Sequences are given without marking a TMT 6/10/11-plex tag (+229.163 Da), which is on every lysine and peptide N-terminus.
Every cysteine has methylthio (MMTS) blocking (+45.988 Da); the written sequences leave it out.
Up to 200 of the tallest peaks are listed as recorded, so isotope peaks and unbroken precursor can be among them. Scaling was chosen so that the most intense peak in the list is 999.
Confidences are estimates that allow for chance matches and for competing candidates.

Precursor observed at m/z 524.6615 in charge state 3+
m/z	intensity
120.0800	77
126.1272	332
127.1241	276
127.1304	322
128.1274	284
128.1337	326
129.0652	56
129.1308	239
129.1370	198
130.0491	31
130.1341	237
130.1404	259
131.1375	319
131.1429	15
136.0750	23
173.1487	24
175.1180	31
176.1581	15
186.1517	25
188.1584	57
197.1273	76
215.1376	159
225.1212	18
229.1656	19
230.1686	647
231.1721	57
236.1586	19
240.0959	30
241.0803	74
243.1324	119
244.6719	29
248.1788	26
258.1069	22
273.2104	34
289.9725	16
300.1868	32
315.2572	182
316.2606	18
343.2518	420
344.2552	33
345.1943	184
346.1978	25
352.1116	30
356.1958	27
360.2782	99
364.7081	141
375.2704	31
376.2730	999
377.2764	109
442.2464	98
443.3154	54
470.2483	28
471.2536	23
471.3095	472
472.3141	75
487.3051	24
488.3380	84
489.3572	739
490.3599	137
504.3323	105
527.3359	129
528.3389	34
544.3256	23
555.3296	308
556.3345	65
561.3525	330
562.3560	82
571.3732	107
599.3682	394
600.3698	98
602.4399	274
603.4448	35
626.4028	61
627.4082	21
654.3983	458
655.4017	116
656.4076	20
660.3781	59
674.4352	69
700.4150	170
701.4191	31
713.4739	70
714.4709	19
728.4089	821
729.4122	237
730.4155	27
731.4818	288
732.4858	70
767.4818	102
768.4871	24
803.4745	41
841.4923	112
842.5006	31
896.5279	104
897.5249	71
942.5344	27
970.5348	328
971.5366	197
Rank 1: LQQEIEILK
Match confidence: firm, 99%
Next best: none found
Mods: only the fixed ones | Formula: C66[13C]8H128N14[15N]2O20 | Monoisotopic mass: 1570.9700 Da | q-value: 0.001
Peak annotations:
y1: 376.27
y2: 489.36
y3: 602.44
y4: 731.48
y6++: 487.31
b1: 343.25
b2: 471.31
b3: 599.37
b4: 728.41
b5: 841.49
b6: 970.53
y4-H2O: 713.47
a1: 315.26
a2: 443.32
a3: 571.37
a4: 700.42
a6: 942.53
int EI-CO: 215.14
int EI-H2O: 225.12
int QE-H2O: 240.10
int EI: 243.13
int QE: 258.11
intact tag: 230.17
reporter ion: 126.13
reporter ion: 127.12
reporter ion: 127.13
reporter ion: 128.13
reporter ion: 128.13
reporter ion: 129.13
reporter ion: 129.14
reporter ion: 130.13
reporter ion: 130.14
reporter ion: 131.14
reporter ion: 131.14
intact tag iso1: 231.17
a1 iso1: 316.26
b1 iso1: 344.26
y1 iso1: 377.28
b2 iso1: 472.31
y2 iso1: 490.36
b3 iso1: 600.37
y3 iso1: 603.44
a4 iso1: 701.42
y4-H2O iso1: 714.47
b4 iso1: 729.41
b4 iso2: 730.42
y4 iso1: 732.49
b5 iso1: 842.50
b6 iso1: 971.54

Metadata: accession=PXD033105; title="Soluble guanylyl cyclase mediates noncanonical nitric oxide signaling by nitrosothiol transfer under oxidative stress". Species listed for the study: Mus musculus and Rattus norvegicus. Protease: trypsin. Note that the instrument was Q Exactive HF.